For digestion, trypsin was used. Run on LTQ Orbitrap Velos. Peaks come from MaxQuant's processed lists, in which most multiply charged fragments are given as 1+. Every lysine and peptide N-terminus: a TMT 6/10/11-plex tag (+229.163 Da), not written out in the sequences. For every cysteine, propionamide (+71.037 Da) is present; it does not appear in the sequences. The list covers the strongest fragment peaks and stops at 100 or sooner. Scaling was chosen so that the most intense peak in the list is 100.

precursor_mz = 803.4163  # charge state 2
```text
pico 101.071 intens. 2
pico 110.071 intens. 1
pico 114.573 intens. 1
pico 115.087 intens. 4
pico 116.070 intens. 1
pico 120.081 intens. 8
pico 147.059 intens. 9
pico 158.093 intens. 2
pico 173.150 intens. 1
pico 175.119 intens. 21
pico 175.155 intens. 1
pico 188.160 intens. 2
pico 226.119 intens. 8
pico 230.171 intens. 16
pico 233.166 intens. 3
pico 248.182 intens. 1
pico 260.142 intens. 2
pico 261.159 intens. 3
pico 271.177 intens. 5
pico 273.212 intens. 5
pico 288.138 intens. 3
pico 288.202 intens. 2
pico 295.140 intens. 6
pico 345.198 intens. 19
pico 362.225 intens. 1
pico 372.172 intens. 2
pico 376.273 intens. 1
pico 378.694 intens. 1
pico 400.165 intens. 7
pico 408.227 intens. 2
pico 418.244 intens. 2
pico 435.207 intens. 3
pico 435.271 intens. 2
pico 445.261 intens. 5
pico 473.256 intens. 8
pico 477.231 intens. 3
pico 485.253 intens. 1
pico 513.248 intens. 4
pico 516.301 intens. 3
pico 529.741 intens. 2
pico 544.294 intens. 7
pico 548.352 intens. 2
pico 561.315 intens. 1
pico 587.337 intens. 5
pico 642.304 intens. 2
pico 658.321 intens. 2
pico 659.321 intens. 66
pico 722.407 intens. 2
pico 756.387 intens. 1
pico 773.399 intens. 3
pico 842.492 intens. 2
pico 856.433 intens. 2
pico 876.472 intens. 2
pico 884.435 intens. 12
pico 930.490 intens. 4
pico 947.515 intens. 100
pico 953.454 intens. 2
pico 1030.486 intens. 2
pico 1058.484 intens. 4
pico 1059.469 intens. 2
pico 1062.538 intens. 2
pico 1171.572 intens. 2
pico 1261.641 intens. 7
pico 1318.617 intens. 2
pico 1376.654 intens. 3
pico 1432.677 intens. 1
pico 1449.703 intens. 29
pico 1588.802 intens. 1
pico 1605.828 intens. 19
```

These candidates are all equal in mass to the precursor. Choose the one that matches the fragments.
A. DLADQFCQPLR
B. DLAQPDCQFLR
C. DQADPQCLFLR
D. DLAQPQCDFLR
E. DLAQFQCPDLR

Best fit: C
Matched fragment ions of the b and y series: 5 for A, 7 for B, 17 for C, 7 for D and 5 for E.

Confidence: 0.99
Fragment annotation:
y(1): 175.119
y(2): 288.202
y(3): 435.271
y(4): 548.352
y(5): 722.407
y(7): 947.515
y(8): 1062.538
y(10): 1261.641
b(1): 345.198
b(2): 473.256
b(3): 544.294
b(4): 659.321
b(5): 756.387
b(6): 884.435
b(7): 1058.484
b(8): 1171.572
b(9): 1318.617
y(1)-NH3: 158.093
y(2)-NH3: 271.177
y(3)-NH3: 418.244
y(7)-NH3: 930.490
b(4)-NH3: 642.304
a(2): 445.261
a(3): 516.301
a(6): 856.433
a(7): 1030.486
precursor: 1605.828
internal PQ: 226.119
internal LF-CO: 233.166
internal CL-CO: 260.142
internal LF: 261.159
internal CL: 288.138
internal PQC: 400.165
internal CLF: 435.207
internal PQCL: 513.248
internal PQCLFL: 773.399
immonium Q: 101.071
immonium F: 120.081
cleaved tag: 230.171